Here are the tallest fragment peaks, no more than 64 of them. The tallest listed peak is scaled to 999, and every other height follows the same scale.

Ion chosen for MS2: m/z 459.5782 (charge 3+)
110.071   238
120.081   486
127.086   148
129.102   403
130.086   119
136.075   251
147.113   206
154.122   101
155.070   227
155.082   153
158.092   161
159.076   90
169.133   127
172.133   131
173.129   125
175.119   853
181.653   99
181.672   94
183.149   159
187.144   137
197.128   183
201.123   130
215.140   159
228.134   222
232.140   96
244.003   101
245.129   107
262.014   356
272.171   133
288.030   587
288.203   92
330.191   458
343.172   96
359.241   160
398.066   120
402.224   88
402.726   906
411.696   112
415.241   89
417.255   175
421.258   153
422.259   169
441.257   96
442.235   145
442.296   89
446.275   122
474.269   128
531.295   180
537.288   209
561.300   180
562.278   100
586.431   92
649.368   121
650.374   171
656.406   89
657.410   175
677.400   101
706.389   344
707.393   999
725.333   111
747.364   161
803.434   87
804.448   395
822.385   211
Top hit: KMSALVDASDALR - 0.90
Modifications: none
Calculated mass: 1375.7129 Da
Intensity explained: 14%
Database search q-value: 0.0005
Protein: Probable molybdenum cofactor guanylyltransferase (mobA, P9WJQ9)
Protein positions: 163-175
Species: Mycobacterium tuberculosis
Precursor neutral mass: 1375.713 Da
Interpreted peaks:
158.092: y(1)-NH3
175.119: y(1)
288.203: y(2)
359.241: y(3)
474.269: y(4)
531.295: b(5)
561.300: y(5)
747.364: y(7)

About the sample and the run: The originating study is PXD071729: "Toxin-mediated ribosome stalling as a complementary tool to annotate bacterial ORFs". The sample analysed here came from Mycobacterium tuberculosis H37Rv. Digestion of the proteins employed trypsin. Measurements were performed with Orbitrap Eclipse as the instrument.